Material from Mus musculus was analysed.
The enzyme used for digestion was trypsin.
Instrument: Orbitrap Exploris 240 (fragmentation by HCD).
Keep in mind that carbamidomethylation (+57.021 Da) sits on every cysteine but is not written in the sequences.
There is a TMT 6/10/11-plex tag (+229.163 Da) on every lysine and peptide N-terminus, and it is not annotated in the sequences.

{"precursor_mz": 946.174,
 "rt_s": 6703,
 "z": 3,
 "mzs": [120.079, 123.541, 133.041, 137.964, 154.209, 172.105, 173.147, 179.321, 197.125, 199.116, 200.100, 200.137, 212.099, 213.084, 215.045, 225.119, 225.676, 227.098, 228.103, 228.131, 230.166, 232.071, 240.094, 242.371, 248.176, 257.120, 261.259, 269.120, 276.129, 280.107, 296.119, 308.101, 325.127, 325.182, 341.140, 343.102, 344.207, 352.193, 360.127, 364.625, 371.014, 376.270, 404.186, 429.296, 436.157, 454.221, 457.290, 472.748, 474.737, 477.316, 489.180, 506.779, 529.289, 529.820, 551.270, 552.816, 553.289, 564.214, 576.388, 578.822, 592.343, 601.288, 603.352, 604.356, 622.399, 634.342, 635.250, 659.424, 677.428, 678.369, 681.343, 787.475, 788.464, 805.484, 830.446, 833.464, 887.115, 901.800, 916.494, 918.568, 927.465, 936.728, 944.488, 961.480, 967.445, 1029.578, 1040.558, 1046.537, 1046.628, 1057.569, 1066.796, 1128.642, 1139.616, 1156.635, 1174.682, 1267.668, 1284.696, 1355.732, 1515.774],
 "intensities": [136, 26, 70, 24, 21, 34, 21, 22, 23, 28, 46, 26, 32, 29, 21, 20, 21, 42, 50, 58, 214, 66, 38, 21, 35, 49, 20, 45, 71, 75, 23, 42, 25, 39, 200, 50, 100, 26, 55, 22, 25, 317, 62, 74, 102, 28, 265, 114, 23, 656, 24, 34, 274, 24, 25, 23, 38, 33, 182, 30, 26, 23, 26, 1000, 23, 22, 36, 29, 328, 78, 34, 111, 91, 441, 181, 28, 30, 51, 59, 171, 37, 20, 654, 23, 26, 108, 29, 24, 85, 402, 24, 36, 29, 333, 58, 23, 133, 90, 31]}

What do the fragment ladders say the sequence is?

The 3+ precursor at m/z 946.174 corresponds to a neutral mass of 2835.500 Da.

For the y series, read from the C-terminus and start from water plus a proton (19.018):
y1 376.270: +357.252 = K(+229.16)
y2 477.316: +101.046 = T
y3 576.388: +99.072 = V
y4 677.428: +101.040 = T
y5 805.484: +128.056 = Q
y6 918.568: +113.084 = L/I
y7 1046.628: +128.060 = Q
y8 1174.682: +128.054 = Q
Remainder from the last y ion to MH+: 1661.83 = a gap (residues unknown)

b ladder, read from the N-terminal end, beginning with a proton (1.007):
b1 344.207: +343.200 = N with the terminal +229.16
b2 457.290: +113.083 = L/I
b3 604.356: +147.066 = F
b5 830.446: +226.090 = a gap that fits E + P (order open)
b6 944.488: +114.042 = N
b7 1057.569: +113.081 = L/I
b8 1156.635: +99.066 = V
b9 1284.696: +128.061 = Q
b10 1355.732: +71.036 = A

Given the precursor mass, the b ion at 1355.732 and the y ion at 1174.682 break bonds that are 307.10 apart: a gap that fits C(+57.02) + F (order open)

Putting the steps together: NLF[226.090 Da]NLVQA[307.10 Da]QQLQTVTK. This is not a full sequence. L is written for L/I.

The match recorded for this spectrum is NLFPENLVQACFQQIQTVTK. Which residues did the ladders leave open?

Gap 226.090 -> PE (226.095)
Gap 307.10 -> C[Carbamidomethyl]F (307.099)
Calculated mass 2835.536 Da; observed 2835.500 Da.

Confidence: 0.99
Explained peaks:
ion	m/z
b3+	604.356
y2+	477.316
b6+	944.488
y5+	805.484
b7+	1057.569
b8+	1156.635
y4+	677.428
y1+	376.270
b2+	457.290
cleaved tag	230.166
int PEN	341.140
y3+	576.388
b5+	830.446
y6+	918.568
immonium F	120.079
b9+	1284.696
y5-H2O+	787.475
a7+	1029.578
int CFQ	436.157
b1+	344.207
y5-NH3+	788.464
b10+	1355.732
y7+	1046.628
int CF-CO	280.107
a2+	429.296
int FQ	276.129
immonium C(cam)	133.041
int AC	232.071
int FQQ	404.186
a6+	916.494
y8+	1174.682
int NL	228.131
int QAC	360.127
int QQ	257.120
int QA	200.100
int PE	227.098
int CF	308.101
int PENLV	553.289
b6-NH3+	927.465
a8+	1128.642
int QA-CO	172.105
int PENLVQ	681.343
int CFQQ	564.214
y4-H2O+	659.424
b8-NH3+	1139.616
int PENL	454.221
int NL-CO	200.137
b9-NH3+	1267.668